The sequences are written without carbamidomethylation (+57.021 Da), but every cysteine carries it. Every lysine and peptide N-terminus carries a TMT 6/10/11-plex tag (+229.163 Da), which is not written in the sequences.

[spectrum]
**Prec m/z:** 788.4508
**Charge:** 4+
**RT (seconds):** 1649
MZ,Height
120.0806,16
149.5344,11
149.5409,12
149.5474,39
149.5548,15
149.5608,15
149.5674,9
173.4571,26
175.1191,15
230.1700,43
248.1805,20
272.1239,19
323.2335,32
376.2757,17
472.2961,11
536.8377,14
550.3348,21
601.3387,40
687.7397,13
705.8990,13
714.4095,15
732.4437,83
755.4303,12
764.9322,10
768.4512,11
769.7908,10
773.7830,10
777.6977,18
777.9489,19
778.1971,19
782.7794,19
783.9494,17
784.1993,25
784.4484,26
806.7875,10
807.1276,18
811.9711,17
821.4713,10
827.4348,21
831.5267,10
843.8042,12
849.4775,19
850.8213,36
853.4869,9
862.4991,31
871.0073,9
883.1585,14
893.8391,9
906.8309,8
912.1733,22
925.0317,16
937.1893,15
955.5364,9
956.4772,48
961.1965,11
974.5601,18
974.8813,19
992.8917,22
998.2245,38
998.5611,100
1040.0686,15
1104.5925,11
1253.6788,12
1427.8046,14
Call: LEEPEEPKVLTPEEQLADKLR (prob. 99%)
Monoisotopic mass: 3149.7792 Da
Precursor mass error: -1.6 ppm
Bonds covered: 12 of 20
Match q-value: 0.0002
Protein: Eukaryotic translation initiation factor 3 subunit J (EIF3J, O75822)
Order taken from the database: L1-E2, P4-E5, P7-K8, P12-E14, Q15-L16, A17-D18, K19-L20
Assigned peaks: 175.1191 is y1 | 230.1700 is cleaved tag | 323.2335 is y3++ | 472.2961 is b2 | 536.8377 is y7++ | 601.3387 is b3 | 705.8990 is b8++ | 714.4095 is y10++ | 732.4437 is y15+++ | 755.4303 is b9++ | 764.9322 is y11++ | 783.9494 is prec-H2O++++ | 784.1993 is prec-NH3++++ | 784.4484 is prec-NH3++++ 13C | 811.9711 is b10++ | 821.4713 is y12++ | 827.4348 is b5 | 831.5267 is y5 | 850.8213 is y18+++ | 853.4869 is b11-H2O++ | 862.4991 is b11++ | 871.0073 is y13++ | 893.8391 is y19+++ | 956.4772 is b6 | 992.8917 is b20+++ | 1040.0686 is b14++ | 1253.6788 is b18++ | 1427.8046 is y10

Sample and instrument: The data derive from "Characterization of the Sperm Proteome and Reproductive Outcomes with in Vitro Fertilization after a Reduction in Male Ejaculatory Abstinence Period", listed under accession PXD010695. The sample comes from Homo sapiens. Conditions of this sample: material: sperm from semen; clinical group: normal. enzyme=trypsin. Acquired on Orbitrap Fusion with HCD.